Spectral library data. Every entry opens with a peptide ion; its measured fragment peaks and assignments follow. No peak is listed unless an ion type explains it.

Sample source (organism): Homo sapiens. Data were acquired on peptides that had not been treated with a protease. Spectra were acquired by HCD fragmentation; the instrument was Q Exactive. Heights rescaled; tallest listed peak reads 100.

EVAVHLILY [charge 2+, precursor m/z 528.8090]
110.071 17 imm. H
136.075 60 imm. Y
182.081 100 y1
201.123 51 a2
211.107 9 b2-H2O
229.118 10 b2
251.150 9 int. HL
295.165 31 y2
308.171 12 int. AVH
364.233 9 int. HLI
421.255 18 int. AVHL
518.271 37 b5-H2O
536.282 17 b5
621.372 8 a6
631.355 70 b6-H2O
649.365 38 b6
734.452 5 a7
744.439 66 b7-H2O
762.450 35 b7
828.496 5 y7
857.523 12 b8-H2O
875.534 7 b8
Assignment confidence: 99%